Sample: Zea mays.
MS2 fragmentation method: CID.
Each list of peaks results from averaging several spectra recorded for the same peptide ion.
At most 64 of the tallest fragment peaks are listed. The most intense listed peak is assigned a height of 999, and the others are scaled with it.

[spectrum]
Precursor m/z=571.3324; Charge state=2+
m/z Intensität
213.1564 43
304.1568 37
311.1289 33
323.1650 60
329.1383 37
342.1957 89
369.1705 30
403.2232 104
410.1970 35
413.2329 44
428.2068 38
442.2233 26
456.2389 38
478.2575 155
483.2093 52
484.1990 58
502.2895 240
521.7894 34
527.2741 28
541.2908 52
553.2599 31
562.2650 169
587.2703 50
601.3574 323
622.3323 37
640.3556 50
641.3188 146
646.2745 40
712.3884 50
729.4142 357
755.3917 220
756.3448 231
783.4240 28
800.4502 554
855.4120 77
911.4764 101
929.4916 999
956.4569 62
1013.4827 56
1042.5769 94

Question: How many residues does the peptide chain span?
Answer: Peptide length = 10 residues.

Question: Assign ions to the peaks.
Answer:
  304.1568 y2
  403.2232 y3
  502.2895 y4
  601.3574 y5
  729.4142 y6
  800.4502 y7
  929.4916 y8
  1042.5769 y9
  521.7894 y9^2+
  213.1564 b2
  342.1957 b3
  413.2329 b4
  541.2908 b5
  640.3556 b6
  712.3884 y6-NH3
  783.4240 y7-NH3
  911.4764 y8-H2O
  456.2389 y8-H2O^2+
  311.1289 EAQ-H2O internal
  329.1383 EAQ internal
  428.2068 EAQV internal
  442.2233 IEAQ internal

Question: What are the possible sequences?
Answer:
1. VIEAQVVVER	0.99